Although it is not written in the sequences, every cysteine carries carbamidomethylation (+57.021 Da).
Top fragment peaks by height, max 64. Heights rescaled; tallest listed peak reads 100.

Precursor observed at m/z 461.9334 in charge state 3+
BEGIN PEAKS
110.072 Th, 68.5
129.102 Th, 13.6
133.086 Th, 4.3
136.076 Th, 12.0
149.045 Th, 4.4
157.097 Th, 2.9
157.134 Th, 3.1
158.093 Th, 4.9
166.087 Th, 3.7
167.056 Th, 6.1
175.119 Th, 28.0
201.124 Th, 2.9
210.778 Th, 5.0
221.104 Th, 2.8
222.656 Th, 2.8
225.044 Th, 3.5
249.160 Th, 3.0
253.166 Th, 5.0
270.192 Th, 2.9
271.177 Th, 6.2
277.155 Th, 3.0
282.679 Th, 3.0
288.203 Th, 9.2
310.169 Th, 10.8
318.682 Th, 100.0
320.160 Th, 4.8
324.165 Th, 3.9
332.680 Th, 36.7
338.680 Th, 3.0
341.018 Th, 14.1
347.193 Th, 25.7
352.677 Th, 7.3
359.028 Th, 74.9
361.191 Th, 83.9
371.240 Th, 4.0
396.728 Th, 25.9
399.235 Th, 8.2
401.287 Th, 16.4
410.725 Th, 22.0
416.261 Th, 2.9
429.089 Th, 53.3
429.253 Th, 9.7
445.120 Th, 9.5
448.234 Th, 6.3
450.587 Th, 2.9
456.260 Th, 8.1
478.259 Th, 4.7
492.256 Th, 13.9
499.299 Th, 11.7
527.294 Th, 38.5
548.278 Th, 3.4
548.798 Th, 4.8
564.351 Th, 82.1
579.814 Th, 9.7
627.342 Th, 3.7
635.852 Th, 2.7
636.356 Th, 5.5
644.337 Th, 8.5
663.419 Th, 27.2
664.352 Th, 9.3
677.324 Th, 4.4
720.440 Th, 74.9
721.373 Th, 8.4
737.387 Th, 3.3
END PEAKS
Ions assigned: 175.119 = y1 +R, 288.203 = y2 +L, 401.287 = y3 +L, 564.351 = y4 +Y, 282.679 = y4 2+, 663.419 = y5 +V, 720.440 = y6 +G, 429.253 = y7 2+ +H, 635.852 = y10 2+ +REQ, 270.192 = b2 +LR, 399.235 = b3 +E, 527.294 = b4 +Q, 664.352 = b5 +H, 332.680 = b5 2+, 721.373 = b6 +G, 361.191 = b6 2+, 410.725 = b7 2+ +V, 492.256 = b8 2+ +Y, 548.798 = b9 2+ +L, 158.093 = y1-NH3, 271.177 = y2-NH3, 627.342 = y10-NH3 2+, 253.166 = b2-NH3, 324.165 = b5-NH3 2+, 352.677 = b6-NH3 2+, 371.240 = a3, 499.299 = a4, 636.356 = a5, 456.260 = parent-NH3 3+, 129.102 = int. GV-CO, 157.097 = int. GV, 249.160 = int. YL-CO, 277.155 = int. YL, 320.160 = int. GVY, 110.072 = imm(H), 136.076 = imm(Y)
Peptide: LREQHGVYLLR
Conf.: 0.99
Chemical formula: C62H102N20O16 | Share of listed intensity explained: 62% | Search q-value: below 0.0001 | Source protein: Aspartate/tyrosine/aromatic aminotransferase (tyrB2, Q0K2A2) | Residues: 361-371 | Species: Cupriavidus necator | Order taken from the database: none

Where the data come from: Taxonomy: Cupriavidus necator H16. The peptides result from digestion with trypsin. How were the spectra acquired? On Q Exactive HF, using HCD.